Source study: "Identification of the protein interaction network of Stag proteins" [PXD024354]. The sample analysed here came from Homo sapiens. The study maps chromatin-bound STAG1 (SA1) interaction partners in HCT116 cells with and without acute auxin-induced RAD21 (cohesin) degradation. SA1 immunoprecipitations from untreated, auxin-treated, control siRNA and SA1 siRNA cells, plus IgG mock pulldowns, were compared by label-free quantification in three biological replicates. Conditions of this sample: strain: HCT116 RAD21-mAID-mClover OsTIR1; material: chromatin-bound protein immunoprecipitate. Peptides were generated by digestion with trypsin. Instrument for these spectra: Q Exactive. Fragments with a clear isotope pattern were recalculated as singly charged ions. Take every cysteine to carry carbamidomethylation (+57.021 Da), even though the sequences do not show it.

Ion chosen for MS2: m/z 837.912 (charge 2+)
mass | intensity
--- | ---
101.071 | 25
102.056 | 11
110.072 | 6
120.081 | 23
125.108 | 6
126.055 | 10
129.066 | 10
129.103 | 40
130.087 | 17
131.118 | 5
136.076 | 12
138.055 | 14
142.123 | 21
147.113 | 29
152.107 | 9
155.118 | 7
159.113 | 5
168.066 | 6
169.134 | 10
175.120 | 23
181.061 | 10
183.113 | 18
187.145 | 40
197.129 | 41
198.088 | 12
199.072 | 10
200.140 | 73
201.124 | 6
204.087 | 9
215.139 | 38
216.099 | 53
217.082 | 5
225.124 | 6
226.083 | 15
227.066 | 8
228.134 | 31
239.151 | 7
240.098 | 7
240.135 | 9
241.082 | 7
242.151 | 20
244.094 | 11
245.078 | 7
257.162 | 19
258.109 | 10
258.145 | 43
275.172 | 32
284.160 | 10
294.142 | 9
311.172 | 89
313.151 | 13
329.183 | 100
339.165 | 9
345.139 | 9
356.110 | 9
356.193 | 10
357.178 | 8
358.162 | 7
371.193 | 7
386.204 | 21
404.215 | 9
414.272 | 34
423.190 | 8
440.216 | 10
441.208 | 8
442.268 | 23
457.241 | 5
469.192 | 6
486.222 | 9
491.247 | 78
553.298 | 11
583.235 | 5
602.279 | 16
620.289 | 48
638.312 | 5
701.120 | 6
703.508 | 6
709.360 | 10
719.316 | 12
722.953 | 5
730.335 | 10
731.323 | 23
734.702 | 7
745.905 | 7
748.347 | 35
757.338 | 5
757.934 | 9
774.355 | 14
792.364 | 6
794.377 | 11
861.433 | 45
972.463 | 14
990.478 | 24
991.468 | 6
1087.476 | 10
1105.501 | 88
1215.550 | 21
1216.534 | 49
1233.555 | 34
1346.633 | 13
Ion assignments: 147.113 is y1, 275.172 is y2, 404.215 is y3, 491.247 is y4, 620.289 is y5, 748.347 is y6, 861.433 is y7, 990.478 is y8, 1105.501 is y9, 1233.555 is y10, 215.139 is b2, 329.183 is b3, 442.268 is b4, 129.103 is y1-H2O, 130.087 is y1-NH3, 257.162 is y2-H2O, 258.145 is y2-NH3, 386.204 is y3-H2O, 602.279 is y5-H2O, 730.335 is y6-H2O, 731.323 is y6-NH3, 972.463 is y8-H2O, 1215.550 is y10-H2O, 1216.534 is y10-NH3, 197.129 is b2-H2O, 311.172 is b3-H2O, 553.298 is b5-NH3, 187.145 is a2, 414.272 is a4, 198.088 is int(TN-H2O), 199.072 is int(ES-H2O), 200.140 is int(NL-CO), 216.099 is int(TN), 217.082 is int(ES), 227.066 is int(DE-H2O), 228.134 is int(NL), 240.098 is int(QE-H2O), 242.151 is int(LQ), 244.094 is int(QD), 245.078 is int(DE), 258.109 is int(QE), 345.139 is int(QES), 356.193 is int(NLQ), 357.178 is int(LQD), 358.162 is int(DEL), 371.193 is int(ELQ), 457.241 is int(TNLQ), 486.222 is int(LQDE), 101.071 is imm Q, 102.056 is imm E
First choice: LTNLQDELQESEQK
Match confidence: high
Theoretical neutral mass: 1673.8108 Da | Bonds covered: 12 of 13 | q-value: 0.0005 | Taxon: Homo sapiens | Observed mass: 1673.809 Da | Order taken from the database: L1-T2